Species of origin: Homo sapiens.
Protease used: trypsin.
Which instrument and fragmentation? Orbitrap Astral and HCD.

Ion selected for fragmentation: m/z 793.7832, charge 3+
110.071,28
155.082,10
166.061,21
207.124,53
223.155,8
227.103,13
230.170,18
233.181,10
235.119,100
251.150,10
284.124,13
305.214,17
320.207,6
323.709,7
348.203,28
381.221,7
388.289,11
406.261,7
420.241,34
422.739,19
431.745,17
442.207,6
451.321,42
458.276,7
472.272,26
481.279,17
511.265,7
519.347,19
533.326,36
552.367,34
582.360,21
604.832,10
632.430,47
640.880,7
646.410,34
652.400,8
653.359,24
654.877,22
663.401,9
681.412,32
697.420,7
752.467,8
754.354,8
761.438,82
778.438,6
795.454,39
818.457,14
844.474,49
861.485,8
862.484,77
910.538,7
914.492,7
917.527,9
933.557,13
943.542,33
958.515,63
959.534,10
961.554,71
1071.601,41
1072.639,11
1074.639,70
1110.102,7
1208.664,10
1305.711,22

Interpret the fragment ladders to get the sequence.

Converting the precursor at m/z 793.7832 (3+) to neutral mass gives 2378.328 Da.

For the y series, read from the C-terminus and start from water plus a proton (19.018):
y1 451.321: +432.303 = K(+304.21)
y2 552.367: +101.046 = T
y3 681.412: +129.045 = E
y4 795.454: +114.042 = N
y5 958.515: +163.061 = Y
y6 1071.601: +113.086 = L/I
y7 1208.664: +137.063 = H
y8 1305.711: +97.047 = P
End of the y ladder to MH+: 1073.62 = an open gap

b ions in order from the N-terminus, measured from a proton (1.007):
b1 420.241: +419.234 = D with the terminal +304.21
b2 533.326: +113.085 = L/I
b3 646.410: +113.084 = L/I
b4 761.438: +115.028 = D
b5 862.484: +101.046 = T
b6 961.554: +99.070 = V
b7 1074.639: +113.085 = L/I

So the match is [+304.2071]-DLLDTVLPHLYNETK[+304.2071], and its mass works out to 2378.334 Da. The mass differences alone cannot distinguish L from I.

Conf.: 0.99
What each peak is: 110.071 [immonium H], 207.124 [internal-PH-CO], 223.155 [internal-HL-CO], 235.119 [internal-PH], 251.150 [internal-HL], 305.214 [tag ion], 348.203 [internal-LPH], 420.241 [b1], 451.321 [y1], 511.265 [internal-PHLY], 533.326 [b2], 552.367 [y2], 604.832 [y7++], 646.410 [b3], 653.359 [y8++], 654.877 [b9++], 663.401 [y3-H2O], 681.412 [y3], 754.354 [internal-PHLYNE], 761.438 [b4], 795.454 [y4], 844.474 [b5-H2O], 862.484 [b5], 914.492 [b13++], 933.557 [a6], 943.542 [b6-H2O], 958.515 [y5], 961.554 [b6], 1071.601 [y6], 1074.639 [b7], 1208.664 [y7], 1305.711 [y8]